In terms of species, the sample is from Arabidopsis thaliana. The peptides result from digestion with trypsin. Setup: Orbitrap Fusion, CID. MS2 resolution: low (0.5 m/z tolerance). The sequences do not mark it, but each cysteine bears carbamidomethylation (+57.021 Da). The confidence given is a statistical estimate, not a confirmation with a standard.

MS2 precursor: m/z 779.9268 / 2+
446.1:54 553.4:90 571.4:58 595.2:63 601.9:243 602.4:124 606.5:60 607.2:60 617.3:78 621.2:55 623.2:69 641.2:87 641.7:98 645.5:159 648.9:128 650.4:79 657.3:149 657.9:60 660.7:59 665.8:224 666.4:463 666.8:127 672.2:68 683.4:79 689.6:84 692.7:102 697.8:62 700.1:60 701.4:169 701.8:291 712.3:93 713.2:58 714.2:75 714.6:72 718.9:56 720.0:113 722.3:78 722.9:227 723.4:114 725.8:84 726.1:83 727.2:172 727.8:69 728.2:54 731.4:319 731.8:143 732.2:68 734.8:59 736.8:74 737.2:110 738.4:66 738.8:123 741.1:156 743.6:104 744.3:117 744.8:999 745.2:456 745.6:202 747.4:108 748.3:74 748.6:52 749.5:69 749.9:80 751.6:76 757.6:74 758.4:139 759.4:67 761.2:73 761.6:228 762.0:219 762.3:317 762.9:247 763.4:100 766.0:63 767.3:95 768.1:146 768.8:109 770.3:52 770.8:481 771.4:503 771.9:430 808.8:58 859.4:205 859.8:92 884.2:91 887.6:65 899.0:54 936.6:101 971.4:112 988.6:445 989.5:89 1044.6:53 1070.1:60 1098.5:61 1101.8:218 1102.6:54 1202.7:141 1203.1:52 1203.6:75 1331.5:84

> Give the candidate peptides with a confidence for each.
NLETLEKNGVNSLK - high

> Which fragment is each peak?
553.4 (b5-H2O); 571.4 (b5); 601.9 (y11++); 617.3 (y6); 666.4 (y12++); 683.4 (b6-NH3); 722.9 (y13++); 731.4 (y7); 770.8 (prec-H2O++); 859.4 (y8); 971.4 (y9-NH3 or a9); 988.6 (y9); 989.5 (y9 isotope); 1098.5 (b10); 1101.8 (y10); 1102.6 (y10 isotope); 1202.7 (y11); 1331.5 (y12)

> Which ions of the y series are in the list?
y6, y7, y8, y9, y10, y11, y12 and y13.

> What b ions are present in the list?
b5 and b10.

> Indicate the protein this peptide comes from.
(thale cress) hypothetical protein (AT9943_LOCUS2237, A0A7G2DZJ6), residues 396 to 409; the same sequence is also encoded elsewhere (other genes: 2).

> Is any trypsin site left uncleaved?
1 missed: after K7.